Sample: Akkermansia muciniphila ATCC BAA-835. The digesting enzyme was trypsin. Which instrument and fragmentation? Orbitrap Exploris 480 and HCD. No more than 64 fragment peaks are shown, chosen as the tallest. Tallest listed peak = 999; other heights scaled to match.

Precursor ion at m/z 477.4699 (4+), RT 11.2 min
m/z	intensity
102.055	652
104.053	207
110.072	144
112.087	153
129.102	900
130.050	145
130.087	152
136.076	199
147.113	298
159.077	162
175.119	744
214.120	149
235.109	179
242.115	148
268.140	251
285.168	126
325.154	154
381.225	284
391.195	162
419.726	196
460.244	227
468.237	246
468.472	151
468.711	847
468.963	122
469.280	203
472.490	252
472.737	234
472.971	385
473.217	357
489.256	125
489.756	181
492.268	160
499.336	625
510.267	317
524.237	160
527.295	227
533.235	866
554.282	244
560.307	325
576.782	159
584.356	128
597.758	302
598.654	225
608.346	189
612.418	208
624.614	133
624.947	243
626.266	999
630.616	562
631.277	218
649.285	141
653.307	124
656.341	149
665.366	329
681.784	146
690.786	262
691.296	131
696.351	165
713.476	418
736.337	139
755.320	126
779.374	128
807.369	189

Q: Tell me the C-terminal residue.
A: R, arginine.

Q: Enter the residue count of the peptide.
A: 15 residues long.

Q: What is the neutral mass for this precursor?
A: That works out to 1905.850 Da: (m/z − 1.00728) × 4.

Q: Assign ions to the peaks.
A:
- y1 +R, 175.119
- y3 +SE, 391.195
- y5 +EE, 649.285
- y7(2+) +MR, 468.711
- y8(2+) +E, 533.235
- y9(2+) +E, 597.758
- y10(2+) +G, 626.266
- y11(2+) +E, 690.786
- y12(2+) +E, 755.320
- b2 +QR, 285.168
- b4 +IE, 527.295
- b5 +E, 656.341
- y5-H2O, 631.277
- y8-H2O(2+), 524.237
- y11-H2O(2+), 681.784
- b2-NH3, 268.140
- b3-NH3, 381.225
- b4-NH3, 510.267
- parent-H2O(4+), 472.971
- parent-NH3(4+), 473.217
- imm(E), 102.055
- imm(M), 104.053
- imm(R-NH3), 112.087

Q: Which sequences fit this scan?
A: QRIEEGEEMREESER
Certainty: 99%

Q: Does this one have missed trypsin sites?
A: Missed cleavages: 2; C-terminal to R2 and R10.